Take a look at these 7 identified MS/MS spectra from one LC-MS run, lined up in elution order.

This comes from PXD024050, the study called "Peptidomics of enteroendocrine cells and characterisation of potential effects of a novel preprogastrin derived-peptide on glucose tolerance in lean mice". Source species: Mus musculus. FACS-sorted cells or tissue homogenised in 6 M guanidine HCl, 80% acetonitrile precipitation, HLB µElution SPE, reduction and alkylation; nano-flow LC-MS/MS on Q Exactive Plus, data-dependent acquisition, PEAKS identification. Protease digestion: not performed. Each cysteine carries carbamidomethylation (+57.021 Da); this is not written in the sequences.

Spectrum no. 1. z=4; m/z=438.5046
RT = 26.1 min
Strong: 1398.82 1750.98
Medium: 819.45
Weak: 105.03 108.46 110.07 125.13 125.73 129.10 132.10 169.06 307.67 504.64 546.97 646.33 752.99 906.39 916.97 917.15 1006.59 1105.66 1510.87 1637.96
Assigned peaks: 132.10: y1 +L, 1006.59: y8, 1105.66: y9 +V, 1398.82: y11 +HR, 504.64: y12+++ +L, 169.06: b2 +(pyro)-QG, 646.33: b6, 1750.98: prec, 110.07: Imm-H
Suggested sequence: (pyro)-QGALHRVPLRRHQSL
Match confidence: 0.90
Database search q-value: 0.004

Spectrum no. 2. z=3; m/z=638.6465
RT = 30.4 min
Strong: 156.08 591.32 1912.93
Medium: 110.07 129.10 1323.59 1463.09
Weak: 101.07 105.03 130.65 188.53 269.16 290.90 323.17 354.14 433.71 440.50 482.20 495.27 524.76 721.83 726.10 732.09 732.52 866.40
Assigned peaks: 156.08: y1 +H, 269.16: y2 +L, 591.32: y5 +PPQ, 524.76: y9++, 354.14: b3 +(ac)-SSH, 482.20: b4 +Q, 866.40: b7 +QKQ, 433.71: b7++, 1323.59: b11, 323.17: int. PPQ, 101.07: Imm-Q, 110.07: Imm-H
Suggested sequence: (ac)-SSHQQKQPCTVPPQLH
Match confidence: 0.90
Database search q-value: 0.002

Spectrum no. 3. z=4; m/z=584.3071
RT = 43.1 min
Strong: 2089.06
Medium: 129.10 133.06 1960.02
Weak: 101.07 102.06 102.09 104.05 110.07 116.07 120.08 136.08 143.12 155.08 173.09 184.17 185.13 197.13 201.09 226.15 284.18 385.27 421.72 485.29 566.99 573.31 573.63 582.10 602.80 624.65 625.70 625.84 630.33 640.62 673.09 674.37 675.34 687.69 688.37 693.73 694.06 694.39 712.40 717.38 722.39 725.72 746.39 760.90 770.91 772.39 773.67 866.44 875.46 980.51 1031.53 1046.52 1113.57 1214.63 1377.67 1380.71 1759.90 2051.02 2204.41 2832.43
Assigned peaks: 133.06: y1 +N, 201.09: b2 +AE, 421.72: b7++, 1113.57: b10 +AEA, 1214.63: b11 +T, 1377.67: b12 +Y, 573.31: b15+++ +LAR, 1960.02: b17 +IE, 980.51: b17++, 2089.06: b18 +E, 602.80: y10-NH3++, 772.39: b14-H2O++, 173.09: a2, 185.13: int. LA, 102.06: Imm-E, 136.08: Imm-Y
Suggested sequence: AEKNRKDAEATYLARIEELN
Match confidence: 0.90
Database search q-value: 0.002

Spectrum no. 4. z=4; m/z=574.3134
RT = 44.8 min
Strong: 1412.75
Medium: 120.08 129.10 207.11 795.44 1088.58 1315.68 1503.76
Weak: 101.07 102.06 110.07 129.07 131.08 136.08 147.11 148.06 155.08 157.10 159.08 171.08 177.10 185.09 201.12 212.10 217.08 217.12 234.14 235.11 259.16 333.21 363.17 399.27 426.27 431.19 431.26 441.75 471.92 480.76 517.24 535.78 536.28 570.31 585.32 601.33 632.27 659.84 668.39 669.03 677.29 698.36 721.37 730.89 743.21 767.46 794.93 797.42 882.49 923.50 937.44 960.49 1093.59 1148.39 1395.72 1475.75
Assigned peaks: 148.06: y1 +E, 1088.58: y9, 601.33: y10++ +I, 1412.75: y12 +PN, 185.09: b2 +SP, 426.27: b4 +LK, 668.39: b6 +LE, 767.46: b7 +V, 882.49: b8 +D, 441.75: b8++, 1093.59: b10 +PN, 535.78: y9-H2O++, 536.28: y9-NH3++, 1395.72: y12-NH3, 698.36: y12-NH3++, 157.10: a2, 212.10: int. PN, 101.07: Imm-Q, 102.06: Imm-E
Suggested sequence: SPLKLEVDPNIQAVRTQEKE
Match confidence: 0.99
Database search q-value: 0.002

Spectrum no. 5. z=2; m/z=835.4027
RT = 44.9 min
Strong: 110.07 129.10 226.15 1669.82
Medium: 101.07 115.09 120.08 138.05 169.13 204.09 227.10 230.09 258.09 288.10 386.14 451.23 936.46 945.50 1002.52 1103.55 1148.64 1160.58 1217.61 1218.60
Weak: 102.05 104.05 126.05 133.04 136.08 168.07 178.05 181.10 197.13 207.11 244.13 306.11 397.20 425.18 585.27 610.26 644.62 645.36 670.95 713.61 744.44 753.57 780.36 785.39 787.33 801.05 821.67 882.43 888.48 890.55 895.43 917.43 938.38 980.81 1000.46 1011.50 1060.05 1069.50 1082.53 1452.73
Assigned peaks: 645.36: y7, 744.44: y8 +V, 888.48: y10 +GS, 945.50: y11 +G, 1002.52: y12 +G, 1103.55: y13 +T, 1160.58: y14 +G, 1217.61: y15 +G, 306.11: b3 +MSS, 288.10: b3-H2O, 104.05: Imm-M, 120.08: Imm-F
Suggested sequence: MSSFGGTGGGSVRIGSGGV
Match confidence: 0.90
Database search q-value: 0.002

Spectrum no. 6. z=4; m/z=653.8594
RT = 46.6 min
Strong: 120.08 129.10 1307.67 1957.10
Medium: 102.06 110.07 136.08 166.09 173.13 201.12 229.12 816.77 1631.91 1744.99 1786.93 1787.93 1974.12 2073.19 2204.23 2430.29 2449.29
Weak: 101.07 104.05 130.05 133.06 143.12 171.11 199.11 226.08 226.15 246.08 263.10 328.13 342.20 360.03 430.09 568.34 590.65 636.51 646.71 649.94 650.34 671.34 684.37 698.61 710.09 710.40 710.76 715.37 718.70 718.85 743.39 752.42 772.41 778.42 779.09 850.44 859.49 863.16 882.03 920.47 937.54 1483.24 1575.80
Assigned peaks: 166.09: y1 +F, 229.12: b2 +VE, 342.20: b3 +L, 752.42: b13++, 1631.91: b14 +Q, 1744.99: b15 +L, 1974.12: b17 +KT, 2073.19: b18 +V, 2204.23: b19 +M, 778.42: b20+++ +E, 263.10: y2-NH3, 1957.10: b17-NH3, 2430.29: b21-NH3, 201.12: a2, 226.15: int. KP, 101.07: Imm-Q, 102.06: Imm-E, 104.05: Imm-M, 110.07: Imm-H, 120.08: Imm-F
Suggested sequence: VELLKHKPKATEEQLKTVMENF
Match confidence: 0.90
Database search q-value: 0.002

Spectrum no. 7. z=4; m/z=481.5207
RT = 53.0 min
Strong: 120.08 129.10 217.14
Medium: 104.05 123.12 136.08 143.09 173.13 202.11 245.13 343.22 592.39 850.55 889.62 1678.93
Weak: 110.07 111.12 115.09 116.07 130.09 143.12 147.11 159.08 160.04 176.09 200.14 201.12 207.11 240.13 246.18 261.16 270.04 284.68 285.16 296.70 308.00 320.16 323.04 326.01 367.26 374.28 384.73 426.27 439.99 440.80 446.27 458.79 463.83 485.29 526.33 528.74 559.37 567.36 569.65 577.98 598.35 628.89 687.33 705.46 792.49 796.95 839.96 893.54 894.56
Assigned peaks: 147.11: y1 +K, 246.18: y2 +V, 374.28: y3 +K, 592.39: y5 +FA, 296.70: y5++, 705.46: y6 +L, 792.49: y7 +S, 893.54: y8 +T, 1678.93: y16, 839.96: y16++, 245.13: b2 +ML, 129.10: y1-H2O, 130.09: y1-NH3, 217.14: a2, 104.05: Imm-M, 120.08: Imm-F
Suggested sequence: MLSAEEKAAVTSLFAKVK
Match confidence: 0.90
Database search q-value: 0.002